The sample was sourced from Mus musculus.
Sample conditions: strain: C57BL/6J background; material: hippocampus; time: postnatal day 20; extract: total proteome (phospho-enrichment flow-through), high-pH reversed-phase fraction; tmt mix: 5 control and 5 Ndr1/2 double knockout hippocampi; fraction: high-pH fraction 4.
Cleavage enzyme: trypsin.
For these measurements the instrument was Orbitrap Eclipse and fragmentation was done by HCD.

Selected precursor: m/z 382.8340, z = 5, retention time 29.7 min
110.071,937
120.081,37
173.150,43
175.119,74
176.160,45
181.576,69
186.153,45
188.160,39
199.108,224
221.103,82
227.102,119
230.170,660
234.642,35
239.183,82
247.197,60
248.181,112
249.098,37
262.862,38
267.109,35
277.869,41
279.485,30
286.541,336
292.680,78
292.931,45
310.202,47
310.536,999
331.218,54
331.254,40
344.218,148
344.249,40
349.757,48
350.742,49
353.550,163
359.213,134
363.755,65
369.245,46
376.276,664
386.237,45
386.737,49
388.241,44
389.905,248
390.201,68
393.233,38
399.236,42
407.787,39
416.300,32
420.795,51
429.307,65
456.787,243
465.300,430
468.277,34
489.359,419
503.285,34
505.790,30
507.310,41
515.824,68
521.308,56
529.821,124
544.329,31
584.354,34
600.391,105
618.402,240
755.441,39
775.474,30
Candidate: (+229.16)-RK(+229.16)ADEHPELK(+229.16)
Chance of being right: 99%
Mass error: -0.9 ppm; Matched intensity: 66%; Bonds covered: 7 of 9; Residues the ladder does not order: R1-A3
Marked peaks:
110.071,937 (imm H)
120.081,37 (none)
173.150,43 (none)
175.119,74 (none)
176.160,45 (none)
181.576,69 (none)
186.153,45 (none)
188.160,39 (none)
199.108,224 (internal PE-CO)
221.103,82 (none)
227.102,119 (internal PE)
230.170,660 (cleaved tag)
234.642,35 (none)
239.183,82 (none)
247.197,60 (none)
248.181,112 (none)
249.098,37 (internal EH-H2O)
262.862,38 (none)
267.109,35 (internal EH)
277.869,41 (none)
279.485,30 (none)
286.541,336 (none)
292.680,78 (none)
292.931,45 (none)
310.202,47 (none)
310.536,999 (b4+++)
331.218,54 (none)
331.254,40 (none)
344.218,148 (none)
344.249,40 (none)
349.757,48 (none)
350.742,49 (none)
353.550,163 (b5+++)
359.213,134 (none)
363.755,65 (b2-NH3++)
369.245,46 (none)
376.276,664 (y1+)
386.237,45 (none)
386.737,49 (none)
388.241,44 (none)
389.905,248 (none)
390.201,68 (none)
393.233,38 (none)
399.236,42 (b6+++)
407.787,39 (b3++)
416.300,32 (none)
420.795,51 (none)
429.307,65 (none)
456.787,243 (b4-NH3++)
465.300,430 (b4++)
468.277,34 (none)
489.359,419 (y2+)
503.285,34 (none)
505.790,30 (none)
507.310,41 (none)
515.824,68 (none)
521.308,56 (b5-NH3++)
529.821,124 (b5++)
544.329,31 (internal K(+229.16)AD)
584.354,34 (none)
600.391,105 (y3-H2O+)
618.402,240 (y3+)
755.441,39 (none)
775.474,30 (none)